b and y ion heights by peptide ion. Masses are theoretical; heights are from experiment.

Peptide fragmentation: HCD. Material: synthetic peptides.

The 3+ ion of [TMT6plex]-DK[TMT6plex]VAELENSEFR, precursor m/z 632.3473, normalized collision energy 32
mz 175.1190 intens 320 = y1 | mz 322.1874 intens 999 = y2 | mz 345.1971 intens 200 = b1
mz 351.7312 intens 180 = b2++ | mz 401.2654 intens 260 = b3++ | mz 436.7839 intens 270 = b4++
mz 451.2299 intens 20 = y3 | mz 501.3052 intens 649 = b5++ | mz 538.2620 intens 50 = y4
mz 557.8472 intens 320 = b6++ | mz 622.3685 intens 579 = b7++ | mz 652.3049 intens 220 = y5
mz 679.3900 intens 400 = b8++ | mz 702.4550 intens 10 = b2 | mz 722.9060 intens 340 = b9++
mz 775.9224 intens 320 = y11++ | mz 781.3475 intens 130 = y6 | mz 787.4273 intens 989 = b10++
mz 801.5234 intens 20 = b3 | mz 860.9615 intens 220 = b11++ | mz 872.5605 intens 20 = b4
mz 894.4316 intens 190 = y7 | mz 1001.6031 intens 30 = b5 | mz 1023.4742 intens 110 = y8
mz 1094.5112 intens 140 = y9 | mz 1114.6873 intens 10 = b6 | mz 1193.5797 intens 60 = y10
mz 1243.7299 intens 10 = b7

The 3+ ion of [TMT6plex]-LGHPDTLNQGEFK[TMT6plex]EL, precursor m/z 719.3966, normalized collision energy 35
mz 132.1019 intens 10 = y1 | mz 269.1710 intens 110 = b3++ | mz 317.6974 intens 30 = b4++
mz 343.2543 intens 90 = b1 | mz 375.2108 intens 989 = b5++ | mz 400.2757 intens 270 = b2
mz 425.7346 intens 519 = b6++ | mz 482.2767 intens 120 = b7++ | mz 537.3347 intens 999 = b3
mz 539.2982 intens 210 = b8++ | mz 540.3004 intens 50 = y7++ | mz 603.3275 intens 60 = b9++
mz 618.4024 intens 170 = y3 | mz 631.8382 intens 30 = b10++ | mz 634.3874 intens 40 = b4
mz 696.3595 intens 20 = b11++ | mz 749.4144 intens 80 = b5 | mz 765.4708 intens 190 = y4
mz 850.4620 intens 30 = b6 | mz 894.5134 intens 70 = y5 | mz 948.5226 intens 10 = b13++
mz 951.5349 intens 240 = y6 | mz 963.5461 intens 30 = b7 | mz 1077.5890 intens 30 = b8
mz 1079.5934 intens 60 = y7 | mz 1193.6364 intens 80 = y8 | mz 1306.7205 intens 10 = y9

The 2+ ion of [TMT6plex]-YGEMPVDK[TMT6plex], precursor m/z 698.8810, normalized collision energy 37
mz 376.2757 intens 999 = y1 | mz 393.2336 intens 230 = b1 | mz 450.2550 intens 130 = b2
mz 491.3027 intens 210 = y2 | mz 579.2976 intens 779 = b3 | mz 590.3711 intens 40 = y3
mz 687.4238 intens 699 = y4 | mz 710.3381 intens 519 = b4 | mz 807.3909 intens 50 = b5
mz 818.4644 intens 250 = y5 | mz 906.4592 intens 100 = b6 | mz 947.5070 intens 50 = y6
mz 1004.5284 intens 260 = y7 | mz 1021.4862 intens 330 = b7

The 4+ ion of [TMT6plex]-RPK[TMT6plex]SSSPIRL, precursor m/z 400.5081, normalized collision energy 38
mz 132.1019 intens 150 = y1 | mz 193.6393 intens 230 = b1++ | mz 249.6736 intens 240 = y4++
mz 280.8655 intens 40 = b3+++ | mz 288.2030 intens 320 = y2 | mz 309.8762 intens 70 = b4+++
mz 338.8869 intens 180 = b5+++ | mz 367.8976 intens 999 = b6+++ | mz 400.2485 intens 280 = b7+++
mz 401.2871 intens 360 = y3 | mz 437.9431 intens 440 = b8+++ | mz 483.3241 intens 180 = b2
mz 498.3398 intens 939 = y4 | mz 507.8267 intens 60 = b5++ | mz 551.3427 intens 280 = b6++
mz 585.3719 intens 250 = y5 | mz 607.3770 intens 230 = y9++ | mz 656.4111 intens 50 = b8++
mz 672.4039 intens 180 = y6 | mz 759.4359 intens 130 = y7

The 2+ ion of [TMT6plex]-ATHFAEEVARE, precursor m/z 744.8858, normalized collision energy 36
mz 301.2073 intens 529 = b1 | mz 304.1616 intens 70 = y2 | mz 375.1987 intens 90 = y3
mz 379.2133 intens 180 = b5++ | mz 402.2550 intens 529 = b2 | mz 443.7346 intens 330 = b6++
mz 474.2671 intens 290 = y4 | mz 508.2560 intens 999 = b7++ | mz 539.3139 intens 420 = b3
mz 544.2620 intens 30 = y9++ | mz 557.7902 intens 220 = b8++ | mz 593.3087 intens 60 = b9++
mz 594.7858 intens 40 = y10++ | mz 603.3097 intens 290 = y5 | mz 671.3593 intens 290 = b10++
mz 686.3823 intens 220 = b4 | mz 732.3522 intens 80 = y6 | mz 757.4194 intens 140 = b5
mz 803.3893 intens 270 = y7 | mz 886.4620 intens 160 = b6 | mz 950.4578 intens 330 = y8
mz 1015.5046 intens 200 = b7 | mz 1087.5167 intens 210 = y9 | mz 1114.5730 intens 60 = b8
mz 1185.6101 intens 40 = b9 | mz 1188.5643 intens 180 = y10

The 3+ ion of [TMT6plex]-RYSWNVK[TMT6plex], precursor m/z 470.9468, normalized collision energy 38
mz 193.6393 intens 130 = b1++ | mz 275.1710 intens 90 = b2++ | mz 318.6870 intens 130 = b3++
mz 376.2757 intens 999 = y1 | mz 386.2713 intens 90 = b1 | mz 411.7266 intens 60 = b4++
mz 468.7481 intens 430 = b5++ | mz 475.3441 intens 509 = y2 | mz 518.2823 intens 70 = b6++
mz 549.3347 intens 30 = b2 | mz 589.3871 intens 360 = y3 | mz 636.3667 intens 60 = b3
mz 775.4664 intens 50 = y4 | mz 822.4460 intens 50 = b4 | mz 862.4984 intens 50 = y5
mz 936.4889 intens 110 = b5 | mz 1025.5618 intens 20 = y6 | mz 1035.5574 intens 20 = b6